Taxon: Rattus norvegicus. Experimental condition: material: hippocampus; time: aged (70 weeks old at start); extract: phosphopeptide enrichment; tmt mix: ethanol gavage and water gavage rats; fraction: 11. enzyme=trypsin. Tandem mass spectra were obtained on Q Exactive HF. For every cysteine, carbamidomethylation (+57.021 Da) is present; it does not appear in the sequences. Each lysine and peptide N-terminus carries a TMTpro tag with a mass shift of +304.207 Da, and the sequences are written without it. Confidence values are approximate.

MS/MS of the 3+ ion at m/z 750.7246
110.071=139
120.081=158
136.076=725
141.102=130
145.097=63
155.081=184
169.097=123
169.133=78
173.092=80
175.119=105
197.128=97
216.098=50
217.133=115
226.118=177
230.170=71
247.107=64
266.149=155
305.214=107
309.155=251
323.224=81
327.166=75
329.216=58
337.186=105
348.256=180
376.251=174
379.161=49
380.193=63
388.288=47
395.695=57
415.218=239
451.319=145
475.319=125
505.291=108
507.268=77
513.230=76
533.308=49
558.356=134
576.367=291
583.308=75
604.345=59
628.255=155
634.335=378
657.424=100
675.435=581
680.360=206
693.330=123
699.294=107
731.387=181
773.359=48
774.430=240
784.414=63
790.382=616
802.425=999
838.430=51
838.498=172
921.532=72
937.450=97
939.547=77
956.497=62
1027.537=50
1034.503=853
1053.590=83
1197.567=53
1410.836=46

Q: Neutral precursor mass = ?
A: 2249.152 Da, found by subtracting 1.00728 from the m/z and multiplying the difference by 3.

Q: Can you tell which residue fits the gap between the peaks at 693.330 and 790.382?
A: The gap comes to 97.052. The residue that fits is proline (P), residue mass 97.053.

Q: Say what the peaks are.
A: 1034.503 = y9; 136.076 = imm. Y; 790.382 = y7; 675.435 = b4; 576.367 = b3; 155.081 = internal PG; 348.256 = a1; 376.251 = b1; 838.498 = b5; 120.081 = imm. F; 558.356 = b3-H2O; 475.319 = b2; 693.330 = y6; 305.214 = tag ion; 175.119 = y1; 657.424 = b4-H2O; 937.450 = y8; 1053.590 = b7; 507.268 = y4; 939.547 = b6; 921.532 = b6-H2O; 395.695 = y7(2+); 1197.567 = y10; 216.098 = internal TN; 379.161 = internal YTN; 773.359 = y7-NH3

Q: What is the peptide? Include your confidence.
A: AVTVYTNYPFPGEAFNR
Confidence in the match: near certain

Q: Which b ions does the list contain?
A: b1, b2, b3, b4, b5, b6 and b7.